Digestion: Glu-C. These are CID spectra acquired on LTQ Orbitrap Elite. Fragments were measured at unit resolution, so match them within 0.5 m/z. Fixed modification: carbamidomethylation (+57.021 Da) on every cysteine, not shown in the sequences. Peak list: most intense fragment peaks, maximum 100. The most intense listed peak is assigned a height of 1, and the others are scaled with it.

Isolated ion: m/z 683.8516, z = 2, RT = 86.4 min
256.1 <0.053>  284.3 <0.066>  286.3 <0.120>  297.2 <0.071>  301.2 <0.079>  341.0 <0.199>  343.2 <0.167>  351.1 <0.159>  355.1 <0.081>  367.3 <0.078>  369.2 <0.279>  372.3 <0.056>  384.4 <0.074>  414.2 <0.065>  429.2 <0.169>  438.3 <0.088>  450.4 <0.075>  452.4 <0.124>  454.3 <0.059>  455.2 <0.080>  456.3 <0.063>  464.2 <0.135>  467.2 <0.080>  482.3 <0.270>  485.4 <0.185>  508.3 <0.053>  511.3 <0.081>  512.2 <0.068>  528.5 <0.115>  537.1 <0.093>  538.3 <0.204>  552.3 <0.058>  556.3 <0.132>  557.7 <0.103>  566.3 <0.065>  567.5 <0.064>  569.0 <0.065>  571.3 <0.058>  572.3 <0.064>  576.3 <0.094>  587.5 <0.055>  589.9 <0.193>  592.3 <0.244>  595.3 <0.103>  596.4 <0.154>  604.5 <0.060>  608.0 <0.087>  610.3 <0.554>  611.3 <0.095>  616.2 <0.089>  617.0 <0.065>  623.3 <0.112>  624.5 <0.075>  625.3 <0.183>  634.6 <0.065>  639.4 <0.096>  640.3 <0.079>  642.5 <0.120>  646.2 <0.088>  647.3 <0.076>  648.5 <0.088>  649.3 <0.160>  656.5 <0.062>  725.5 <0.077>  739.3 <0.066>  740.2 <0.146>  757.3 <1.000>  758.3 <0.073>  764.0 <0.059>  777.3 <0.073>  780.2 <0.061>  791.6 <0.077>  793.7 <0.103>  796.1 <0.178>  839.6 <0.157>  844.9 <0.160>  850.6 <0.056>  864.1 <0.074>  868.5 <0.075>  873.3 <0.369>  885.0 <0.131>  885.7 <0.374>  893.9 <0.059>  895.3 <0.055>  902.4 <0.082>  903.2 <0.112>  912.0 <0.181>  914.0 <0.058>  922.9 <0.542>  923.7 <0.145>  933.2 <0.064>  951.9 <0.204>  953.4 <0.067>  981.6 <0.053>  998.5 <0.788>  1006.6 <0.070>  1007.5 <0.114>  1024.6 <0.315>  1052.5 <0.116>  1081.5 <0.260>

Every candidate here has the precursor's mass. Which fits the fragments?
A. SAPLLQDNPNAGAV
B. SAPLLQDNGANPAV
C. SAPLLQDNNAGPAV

SAPLLQDNNAGPAV, option C.

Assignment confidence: firm, 99%
Peak identities:
757.3  y8
998.5  y10
610.3  b6
885.7  y9
1024.6  b10
369.2  b4
482.3  b5
1081.5  b11
592.3  b6-H2O
625.3  y7-NH3
343.2  y4
351.1  b4-H2O
839.6  b8
464.2  b5-H2O
642.5  y7
286.3  y3
528.5  y6
1007.5  b10-NH3
611.3  b6 iso1
511.3  y6-NH3
725.5  b7
758.3  y8 iso1
1006.6  b10-H2O
953.4  b9
739.3  y8-H2O
414.2  y5
454.3  a5
256.1  b3
981.6  y10-NH3